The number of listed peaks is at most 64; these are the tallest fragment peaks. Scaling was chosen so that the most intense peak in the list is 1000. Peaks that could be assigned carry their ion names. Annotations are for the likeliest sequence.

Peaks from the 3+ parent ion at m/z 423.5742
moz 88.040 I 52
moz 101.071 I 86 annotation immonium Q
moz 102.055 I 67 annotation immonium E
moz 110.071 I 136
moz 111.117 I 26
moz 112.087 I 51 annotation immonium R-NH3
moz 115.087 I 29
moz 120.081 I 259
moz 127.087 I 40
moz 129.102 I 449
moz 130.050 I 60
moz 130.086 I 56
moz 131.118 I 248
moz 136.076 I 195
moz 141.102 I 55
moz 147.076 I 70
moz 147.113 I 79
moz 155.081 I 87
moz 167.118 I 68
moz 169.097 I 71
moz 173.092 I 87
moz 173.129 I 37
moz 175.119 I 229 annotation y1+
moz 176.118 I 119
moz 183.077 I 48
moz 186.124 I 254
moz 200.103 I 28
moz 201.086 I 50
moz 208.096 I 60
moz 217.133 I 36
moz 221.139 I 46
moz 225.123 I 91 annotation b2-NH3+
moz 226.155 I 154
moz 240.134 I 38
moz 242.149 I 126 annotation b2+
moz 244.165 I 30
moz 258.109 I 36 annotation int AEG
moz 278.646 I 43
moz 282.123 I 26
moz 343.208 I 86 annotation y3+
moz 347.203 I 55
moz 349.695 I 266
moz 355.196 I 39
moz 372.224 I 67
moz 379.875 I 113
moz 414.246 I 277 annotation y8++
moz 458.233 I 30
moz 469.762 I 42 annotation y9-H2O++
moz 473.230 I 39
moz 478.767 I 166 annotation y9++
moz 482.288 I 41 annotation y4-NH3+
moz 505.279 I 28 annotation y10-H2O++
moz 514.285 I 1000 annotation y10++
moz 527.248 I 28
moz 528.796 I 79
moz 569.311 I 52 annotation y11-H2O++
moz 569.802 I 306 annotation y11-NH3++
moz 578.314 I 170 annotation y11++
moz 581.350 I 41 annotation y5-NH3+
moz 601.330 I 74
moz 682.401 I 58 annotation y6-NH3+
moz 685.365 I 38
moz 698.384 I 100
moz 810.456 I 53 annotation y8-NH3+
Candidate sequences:
- LQAEGATVRPAR	99%
PTMs: none; Error: +0.9 ppm; Bonds covered: 6 of 11

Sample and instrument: Species of origin: Moorella thermoacetica ATCC 39073. Spores lysed by bead beating, proteins given a short SDS-PAGE migration and in-gel trypsin digestion; nanoLC C18 75-min gradient on a Q Exactive Plus, data-dependent HCD, label-free spectral counting. Sample details: strain: ATCC 39073; material: spores; treatment: sporulation at 55 °C; medium: meat liver agar; extract: total spore protein extract. Proteins were cut into peptides with trypsin. The peptide ions were fragmented by HCD; the mass spectrometer was Exactive Plus.